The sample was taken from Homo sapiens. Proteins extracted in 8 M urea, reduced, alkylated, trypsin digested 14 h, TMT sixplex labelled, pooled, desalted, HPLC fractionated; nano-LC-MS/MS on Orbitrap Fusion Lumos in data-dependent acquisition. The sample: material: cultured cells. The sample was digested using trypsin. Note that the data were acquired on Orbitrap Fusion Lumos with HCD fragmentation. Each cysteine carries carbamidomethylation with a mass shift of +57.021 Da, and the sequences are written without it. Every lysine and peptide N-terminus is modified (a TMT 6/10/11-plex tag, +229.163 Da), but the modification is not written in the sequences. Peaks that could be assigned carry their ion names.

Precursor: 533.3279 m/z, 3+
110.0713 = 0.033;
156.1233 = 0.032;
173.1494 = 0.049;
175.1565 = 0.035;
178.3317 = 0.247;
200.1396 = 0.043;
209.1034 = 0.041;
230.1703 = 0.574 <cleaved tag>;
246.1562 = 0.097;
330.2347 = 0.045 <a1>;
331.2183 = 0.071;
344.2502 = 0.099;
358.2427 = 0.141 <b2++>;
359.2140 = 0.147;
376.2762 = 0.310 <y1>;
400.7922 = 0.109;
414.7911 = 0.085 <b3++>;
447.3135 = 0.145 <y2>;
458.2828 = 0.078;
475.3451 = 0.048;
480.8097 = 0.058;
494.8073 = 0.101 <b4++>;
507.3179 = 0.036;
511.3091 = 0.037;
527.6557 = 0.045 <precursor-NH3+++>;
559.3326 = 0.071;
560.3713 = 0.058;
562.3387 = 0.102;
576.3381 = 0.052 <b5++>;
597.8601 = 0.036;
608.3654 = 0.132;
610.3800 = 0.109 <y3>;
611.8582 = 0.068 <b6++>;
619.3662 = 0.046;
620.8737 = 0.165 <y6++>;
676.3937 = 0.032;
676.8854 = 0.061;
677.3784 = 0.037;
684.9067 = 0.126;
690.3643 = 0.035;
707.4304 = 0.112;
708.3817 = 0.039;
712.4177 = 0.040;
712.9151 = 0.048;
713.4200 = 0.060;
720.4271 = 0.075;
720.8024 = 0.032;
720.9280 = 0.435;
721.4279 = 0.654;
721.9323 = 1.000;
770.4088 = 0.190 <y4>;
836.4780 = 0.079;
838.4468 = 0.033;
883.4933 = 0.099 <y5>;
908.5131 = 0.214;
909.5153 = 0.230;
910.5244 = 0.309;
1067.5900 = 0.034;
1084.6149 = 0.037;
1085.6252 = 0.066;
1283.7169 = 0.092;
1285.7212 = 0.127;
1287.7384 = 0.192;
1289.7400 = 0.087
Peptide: QKICYAK - 0.99
Modified residues: only the fixed ones; Monoisotopic mass: 1596.9630 Da; Backbone bonds with an ion: 6 of 6; Protein's organism: Homo sapiens; Precursor neutral mass: 1596.962 Da; Residues whose order the peaks leave open: none